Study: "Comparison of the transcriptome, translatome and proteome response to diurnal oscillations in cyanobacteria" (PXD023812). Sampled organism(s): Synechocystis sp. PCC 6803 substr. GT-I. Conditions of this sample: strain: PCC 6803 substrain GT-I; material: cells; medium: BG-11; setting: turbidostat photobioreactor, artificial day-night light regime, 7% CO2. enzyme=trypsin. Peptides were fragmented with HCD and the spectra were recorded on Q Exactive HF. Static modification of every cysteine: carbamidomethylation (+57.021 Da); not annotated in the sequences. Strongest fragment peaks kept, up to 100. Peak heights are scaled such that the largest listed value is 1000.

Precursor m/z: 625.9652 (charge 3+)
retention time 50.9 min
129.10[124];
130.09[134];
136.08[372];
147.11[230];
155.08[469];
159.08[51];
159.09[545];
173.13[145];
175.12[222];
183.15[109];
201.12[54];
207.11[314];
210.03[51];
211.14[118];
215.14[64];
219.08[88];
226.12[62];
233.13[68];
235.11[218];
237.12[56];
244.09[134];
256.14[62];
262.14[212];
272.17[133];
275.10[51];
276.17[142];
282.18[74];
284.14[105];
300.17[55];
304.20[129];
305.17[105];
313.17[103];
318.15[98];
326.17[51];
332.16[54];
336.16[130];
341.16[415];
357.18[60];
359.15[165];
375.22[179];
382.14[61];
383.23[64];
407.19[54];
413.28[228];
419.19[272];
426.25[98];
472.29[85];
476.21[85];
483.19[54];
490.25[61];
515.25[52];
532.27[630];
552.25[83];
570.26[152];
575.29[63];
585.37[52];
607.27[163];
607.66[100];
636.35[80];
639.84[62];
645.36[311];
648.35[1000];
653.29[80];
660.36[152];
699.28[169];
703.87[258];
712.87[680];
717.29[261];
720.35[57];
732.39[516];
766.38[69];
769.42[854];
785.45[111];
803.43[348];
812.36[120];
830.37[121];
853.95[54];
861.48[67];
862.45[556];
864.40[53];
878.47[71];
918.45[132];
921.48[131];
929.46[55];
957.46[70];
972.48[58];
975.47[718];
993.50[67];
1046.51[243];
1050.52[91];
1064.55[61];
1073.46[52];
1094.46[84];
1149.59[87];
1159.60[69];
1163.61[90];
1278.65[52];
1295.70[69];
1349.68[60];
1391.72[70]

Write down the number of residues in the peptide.
It has 17 residues.

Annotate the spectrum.
175.12: y_1, 419.19: y_3, 532.27: y_4, 645.36: y_5, 732.39: y_6, 803.43: y_7, 918.45: y_8, 975.47: y_9, 1046.51: y_10, 1159.60: y_11, 235.11: b_2, 336.16: b_3, 570.26: b_5, 717.29: b_6, 830.37: b_7, 1073.46: b_10, 515.25: y_4-NH3, 957.46: y_9-H2O, 318.15: b_3-H2O, 552.25: b_5-H2O, 653.29: b_6-CH4SO, 699.28: b_6-H2O, 766.38: b_7-CH4SO, 812.36: b_7-H2O, 207.11: a_2, 244.09: internal AGD, 332.16: internal AM(+15.99)L, 357.18: internal LAGD, 382.14: internal YAM(+15.99), 407.19: internal ATYA, 483.19: internal TYAM(+15.99), 136.08: Imm-Y

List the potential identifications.
YATYAM(+15.99)LAGDASILDER, probability 0.99

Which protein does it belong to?
Allophycocyanin beta chain (apcB, Q01952), residues 91 to 107.

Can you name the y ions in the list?
y1, y3, y4, y5, y6, y7, y8, y9, y10 and y11.

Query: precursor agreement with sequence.
From the calculated m/z, 625.9646, an error of +0.9 ppm follows.